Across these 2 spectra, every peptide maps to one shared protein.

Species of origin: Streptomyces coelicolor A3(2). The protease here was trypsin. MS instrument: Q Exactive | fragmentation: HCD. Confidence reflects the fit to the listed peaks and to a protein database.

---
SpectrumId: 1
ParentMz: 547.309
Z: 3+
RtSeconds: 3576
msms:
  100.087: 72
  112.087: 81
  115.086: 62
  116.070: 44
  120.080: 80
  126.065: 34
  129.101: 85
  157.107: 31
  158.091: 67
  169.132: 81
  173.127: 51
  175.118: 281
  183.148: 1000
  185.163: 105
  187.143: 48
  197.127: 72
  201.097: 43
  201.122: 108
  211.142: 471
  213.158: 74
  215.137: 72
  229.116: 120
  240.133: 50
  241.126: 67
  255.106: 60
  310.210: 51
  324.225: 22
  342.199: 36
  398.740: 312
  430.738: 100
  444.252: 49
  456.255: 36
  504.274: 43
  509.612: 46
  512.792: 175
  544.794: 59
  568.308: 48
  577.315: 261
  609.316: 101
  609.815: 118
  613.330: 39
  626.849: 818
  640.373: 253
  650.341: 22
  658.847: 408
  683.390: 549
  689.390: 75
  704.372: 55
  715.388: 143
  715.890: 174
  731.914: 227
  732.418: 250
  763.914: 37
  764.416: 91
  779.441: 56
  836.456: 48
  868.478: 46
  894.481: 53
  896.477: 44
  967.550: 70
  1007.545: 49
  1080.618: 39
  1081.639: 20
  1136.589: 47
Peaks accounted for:
112.087,immonium R-NH3
157.107,y(1)-H2O
158.091,y(1)-NH3
175.118,y(1)
183.148,a(2)
211.142,b(2)
310.210,internal PIV
324.225,b(3)
342.199,internal IVE
398.740,y(7)-CH4SO++
430.738,y(7)++
444.252,y(4)-CH4SO
509.612,y(13)+++
512.792,y(9)-CH4SO++
544.794,y(9)++
577.315,y(10)-CH4SO++
609.316,y(10)++
609.815,y(10)++ iso1
626.849,y(11)-CH4SO++
640.373,y(6)-CH4SO
650.341,y(11)-NH3++
658.847,y(11)++
683.390,y(12)-CH4SO++
704.372,y(6)
715.388,y(12)++
715.890,y(12)++ iso1
731.914,y(13)-CH4SO++
732.418,y(13)-CH4SO++ iso1
763.914,y(13)++
Leading candidate: LPIVELDRPVSVM[+15.9949]R [0.99]

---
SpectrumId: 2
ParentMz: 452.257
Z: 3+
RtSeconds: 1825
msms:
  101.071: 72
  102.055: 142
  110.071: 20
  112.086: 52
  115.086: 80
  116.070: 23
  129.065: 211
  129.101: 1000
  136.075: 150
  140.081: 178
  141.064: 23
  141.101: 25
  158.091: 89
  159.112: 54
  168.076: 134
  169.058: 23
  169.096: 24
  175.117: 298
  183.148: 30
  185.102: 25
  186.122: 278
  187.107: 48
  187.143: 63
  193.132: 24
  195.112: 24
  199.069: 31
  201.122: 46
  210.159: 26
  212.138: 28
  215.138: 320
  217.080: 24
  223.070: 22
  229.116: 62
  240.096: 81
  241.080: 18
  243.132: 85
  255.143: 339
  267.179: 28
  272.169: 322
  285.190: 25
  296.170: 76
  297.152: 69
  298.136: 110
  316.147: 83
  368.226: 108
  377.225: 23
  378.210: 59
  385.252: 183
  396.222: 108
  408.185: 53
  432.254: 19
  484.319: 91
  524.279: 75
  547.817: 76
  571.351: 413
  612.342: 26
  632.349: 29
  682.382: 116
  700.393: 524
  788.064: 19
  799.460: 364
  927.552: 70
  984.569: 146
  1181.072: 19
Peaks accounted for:
101.071,immonium Q
102.055,immonium E
112.086,immonium R-NH3
158.091,y(1)-NH3
159.112,internal SV-CO
169.096,internal SV-H2O
175.117,y(1)
186.122,internal GK
187.107,internal SV
193.132,y(3)++
199.069,internal ES-H2O
201.122,internal VE-CO
215.138,a(2)
217.080,internal ES
229.116,internal VE
243.132,b(2)
255.143,y(2)-NH3
272.169,y(2)
285.190,internal GKV
298.136,internal VES-H2O
316.147,internal VES
368.226,y(3)-NH3
385.252,y(3)
484.319,y(4)
547.817,y(10)-H2O++
571.351,y(5)
682.382,y(6)-H2O
700.393,y(6)
799.460,y(7)
927.552,y(8)
984.569,y(9)
Leading candidate: IEQGKVESVLPR [0.99]

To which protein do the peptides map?
Uncharacterized RNA methyltransferase SCO5901 (SCO5901, O54099).

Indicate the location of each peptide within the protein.
LPIVELDRPVSVMR (239-252), IEQGKVESVLPR (361-372).

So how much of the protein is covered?
Of 458 residues, they cover 26 (6%).